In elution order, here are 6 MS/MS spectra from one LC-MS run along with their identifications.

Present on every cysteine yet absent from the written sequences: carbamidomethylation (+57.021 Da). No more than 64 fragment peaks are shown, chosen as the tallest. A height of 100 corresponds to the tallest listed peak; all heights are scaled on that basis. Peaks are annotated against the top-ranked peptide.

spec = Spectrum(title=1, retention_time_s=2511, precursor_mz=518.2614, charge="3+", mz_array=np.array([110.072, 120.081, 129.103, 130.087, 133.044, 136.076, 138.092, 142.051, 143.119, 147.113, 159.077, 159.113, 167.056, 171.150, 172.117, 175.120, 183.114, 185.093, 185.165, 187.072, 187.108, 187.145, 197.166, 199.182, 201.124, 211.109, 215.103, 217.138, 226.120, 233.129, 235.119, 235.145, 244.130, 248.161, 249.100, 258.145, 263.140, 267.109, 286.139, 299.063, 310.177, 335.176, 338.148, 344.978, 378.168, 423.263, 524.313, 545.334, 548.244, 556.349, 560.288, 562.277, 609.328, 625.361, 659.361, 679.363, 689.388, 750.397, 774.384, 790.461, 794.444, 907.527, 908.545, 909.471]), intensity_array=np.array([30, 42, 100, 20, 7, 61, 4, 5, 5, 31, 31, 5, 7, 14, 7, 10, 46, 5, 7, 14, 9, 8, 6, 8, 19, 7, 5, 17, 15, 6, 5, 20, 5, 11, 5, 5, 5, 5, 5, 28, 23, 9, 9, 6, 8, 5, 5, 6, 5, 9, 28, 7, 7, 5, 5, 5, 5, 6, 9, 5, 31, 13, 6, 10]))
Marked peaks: 147.11 is y1 +K; 310.18 is y2 +Y; 423.26 is y3 +I; 524.31 is y4 +T; 625.36 is y5 +T; 129.10 is y1-H2O; 130.09 is y1-NH3; 211.11 is b2-H2O; 548.24 is b5-H2O; 201.12 is a2; 338.15 is int(AEH); 110.07 is H immonium; 120.08 is F immonium; 136.08 is Y immonium
Interpretation: EVAEHFSQTTIYK
Probability correct: 90%
Likely interfering peptide: VYDVPQMGK, charge 2, m/z 518.76; its peaks: 263.14 is b2; 335.18 is y3; 378.17 is b3; 560.29 is y5; 659.36 is y6; 774.38 is y7

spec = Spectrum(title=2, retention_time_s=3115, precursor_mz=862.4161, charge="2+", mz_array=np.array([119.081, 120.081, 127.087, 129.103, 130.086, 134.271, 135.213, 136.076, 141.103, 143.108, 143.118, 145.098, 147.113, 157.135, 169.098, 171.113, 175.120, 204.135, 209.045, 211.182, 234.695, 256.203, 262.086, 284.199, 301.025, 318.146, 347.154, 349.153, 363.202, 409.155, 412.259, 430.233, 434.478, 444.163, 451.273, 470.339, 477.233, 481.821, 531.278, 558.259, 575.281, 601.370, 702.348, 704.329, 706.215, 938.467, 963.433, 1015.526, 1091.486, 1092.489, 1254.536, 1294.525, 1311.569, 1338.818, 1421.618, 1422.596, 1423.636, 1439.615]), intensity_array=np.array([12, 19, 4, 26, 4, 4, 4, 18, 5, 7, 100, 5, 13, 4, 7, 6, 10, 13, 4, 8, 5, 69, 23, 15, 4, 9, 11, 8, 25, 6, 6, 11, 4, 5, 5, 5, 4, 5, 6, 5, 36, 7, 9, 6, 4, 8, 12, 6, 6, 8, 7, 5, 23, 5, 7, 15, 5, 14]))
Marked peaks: 147.11 is y1 +K; 204.14 is y2 +G; 430.23 is y4 +PE; 531.28 is y5 +T; 702.35 is y7 +GN; 938.47 is y9 +HV; 262.09 is b2 +TC; 409.16 is b3 +F; 129.10 is y1-H2O; 130.09 is y1-NH3; 120.08 is F immonium; 136.08 is Y immonium
Interpretation: TCFYTIHVGNTPEGK
Probability correct: 99%

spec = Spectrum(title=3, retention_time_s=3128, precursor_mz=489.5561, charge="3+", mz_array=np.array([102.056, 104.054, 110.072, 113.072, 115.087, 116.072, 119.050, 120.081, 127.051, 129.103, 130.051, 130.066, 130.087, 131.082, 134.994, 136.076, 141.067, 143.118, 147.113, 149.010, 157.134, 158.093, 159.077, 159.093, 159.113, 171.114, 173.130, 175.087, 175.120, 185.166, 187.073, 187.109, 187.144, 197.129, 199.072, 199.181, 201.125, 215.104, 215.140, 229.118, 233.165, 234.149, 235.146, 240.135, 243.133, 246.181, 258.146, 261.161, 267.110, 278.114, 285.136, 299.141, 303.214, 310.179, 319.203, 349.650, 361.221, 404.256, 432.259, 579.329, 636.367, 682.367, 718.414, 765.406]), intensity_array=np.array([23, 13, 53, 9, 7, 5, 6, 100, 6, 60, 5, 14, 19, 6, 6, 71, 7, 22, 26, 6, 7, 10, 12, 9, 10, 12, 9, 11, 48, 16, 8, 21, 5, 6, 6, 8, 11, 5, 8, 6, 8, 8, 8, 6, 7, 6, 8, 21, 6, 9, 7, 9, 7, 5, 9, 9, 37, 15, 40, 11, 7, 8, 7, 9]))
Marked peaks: 175.12 is y1 +R; 361.22 is y3 +SV; 432.26 is y4 +A; 579.33 is y5 +F; 158.09 is y1-NH3; 240.14 is int(ASV-H2O); 258.15 is int(ASV); 102.06 is E immonium; 104.05 is M immonium; 110.07 is H immonium; 120.08 is F immonium
Interpretation: GDFHEGMNFASVR
Probability correct: 90%

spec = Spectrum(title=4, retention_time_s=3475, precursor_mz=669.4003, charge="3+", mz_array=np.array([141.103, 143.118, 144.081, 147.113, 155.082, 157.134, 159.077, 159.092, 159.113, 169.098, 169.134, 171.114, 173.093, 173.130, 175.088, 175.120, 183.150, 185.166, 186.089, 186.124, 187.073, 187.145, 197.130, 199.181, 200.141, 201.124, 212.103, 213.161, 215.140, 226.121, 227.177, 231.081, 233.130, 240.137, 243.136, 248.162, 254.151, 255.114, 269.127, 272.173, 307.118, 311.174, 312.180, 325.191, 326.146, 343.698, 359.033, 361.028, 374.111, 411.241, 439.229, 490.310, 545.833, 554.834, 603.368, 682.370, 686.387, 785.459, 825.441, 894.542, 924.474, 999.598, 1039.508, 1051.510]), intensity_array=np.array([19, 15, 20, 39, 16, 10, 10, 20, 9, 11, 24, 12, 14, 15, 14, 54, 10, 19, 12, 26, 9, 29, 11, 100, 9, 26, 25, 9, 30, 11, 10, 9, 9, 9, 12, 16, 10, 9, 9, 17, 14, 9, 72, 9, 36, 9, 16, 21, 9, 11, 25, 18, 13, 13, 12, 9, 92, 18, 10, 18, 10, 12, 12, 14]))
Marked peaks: 147.11 is y1 +K; 248.16 is y2 +T; 686.39 is y6; 343.70 is y6++; 785.46 is y7 +V; 999.60 is y9 +TL; 186.12 is b2 +GK; 554.83 is b11++; 169.10 is b2-NH3; 325.19 is b6-H2O++; 545.83 is b11-H2O++
Interpretation: GKVERPGLGITLVPNNITK
Probability correct: 90%

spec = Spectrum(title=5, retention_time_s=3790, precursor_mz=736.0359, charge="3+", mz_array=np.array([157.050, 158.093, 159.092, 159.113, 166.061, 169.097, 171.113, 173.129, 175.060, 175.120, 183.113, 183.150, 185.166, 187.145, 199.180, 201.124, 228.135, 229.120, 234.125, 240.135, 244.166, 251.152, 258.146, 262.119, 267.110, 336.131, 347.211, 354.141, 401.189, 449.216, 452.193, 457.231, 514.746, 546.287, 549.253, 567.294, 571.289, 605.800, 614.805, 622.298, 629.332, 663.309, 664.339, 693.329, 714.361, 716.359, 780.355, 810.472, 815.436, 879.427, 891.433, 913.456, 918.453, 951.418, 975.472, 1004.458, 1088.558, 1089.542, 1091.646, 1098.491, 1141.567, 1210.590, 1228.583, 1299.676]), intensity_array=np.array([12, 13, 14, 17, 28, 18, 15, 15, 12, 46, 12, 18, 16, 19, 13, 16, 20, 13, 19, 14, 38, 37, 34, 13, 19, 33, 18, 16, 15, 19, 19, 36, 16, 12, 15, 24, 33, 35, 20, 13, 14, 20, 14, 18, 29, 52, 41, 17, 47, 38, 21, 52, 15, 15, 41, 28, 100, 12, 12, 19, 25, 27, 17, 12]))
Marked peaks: 244.17 is y2 +PK; 546.29 is y5 +TNS; 693.33 is y6 +M(ox); 780.36 is y7 +S; 879.43 is y8 +V; 251.15 is b2 +IH; 913.46 is b7; 457.23 is b7++; 1141.57 is b9 +ID; 571.29 is b9++; 1228.58 is b10 +S; 614.81 is b10++; 664.34 is b11++ +V; 629.33 is y6-CH4SO; 716.36 is y7-CH4SO; 1210.59 is b10-H2O; 605.80 is b10-H2O++
Interpretation: IHLRDYDIDSVVSM(ox)TNSPK
Probability correct: 99%

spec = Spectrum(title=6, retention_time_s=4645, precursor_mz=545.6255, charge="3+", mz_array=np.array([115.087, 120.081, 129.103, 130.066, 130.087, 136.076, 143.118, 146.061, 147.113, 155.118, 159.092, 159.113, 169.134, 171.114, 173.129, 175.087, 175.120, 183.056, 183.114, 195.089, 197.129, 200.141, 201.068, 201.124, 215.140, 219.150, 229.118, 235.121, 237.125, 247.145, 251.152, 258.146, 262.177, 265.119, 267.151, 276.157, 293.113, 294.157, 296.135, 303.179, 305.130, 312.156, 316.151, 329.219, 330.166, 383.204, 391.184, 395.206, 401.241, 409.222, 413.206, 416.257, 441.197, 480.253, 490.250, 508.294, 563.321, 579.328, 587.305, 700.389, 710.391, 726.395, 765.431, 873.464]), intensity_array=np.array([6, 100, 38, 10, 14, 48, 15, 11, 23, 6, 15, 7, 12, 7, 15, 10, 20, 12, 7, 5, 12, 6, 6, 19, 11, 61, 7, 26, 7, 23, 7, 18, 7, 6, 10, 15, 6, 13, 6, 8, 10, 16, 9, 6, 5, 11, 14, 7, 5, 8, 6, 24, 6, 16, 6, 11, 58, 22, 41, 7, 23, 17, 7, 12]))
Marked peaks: 147.11 is y1 +K; 276.16 is y2 +E; 391.18 is y3 +D; 490.25 is y4 +V; 587.31 is y5 +P; 294.16 is y5++; 700.39 is y6 +I; 201.12 is b2 +VT; 316.15 is b3 +D; 129.10 is y1-H2O; 130.09 is y1-NH3; 258.15 is y2-H2O; 183.11 is b2-H2O; 173.13 is a2; 312.16 is int(PVD); 330.17 is int(TDI); 441.20 is int(PVDE); 136.08 is Y immonium
Interpretation: VTDIITYEIPVDEK
Probability correct: 99%

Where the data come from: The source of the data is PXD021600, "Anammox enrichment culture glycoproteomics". The study's record names Candidatus Kuenenia stuttgartensis and Candidatus Brocadia sapporoensis. Conditions of this sample: material: enrichment culture biomass. Enzyme used for proteolysis: trypsin. Instrument: Q Exactive (fragmentation by HCD).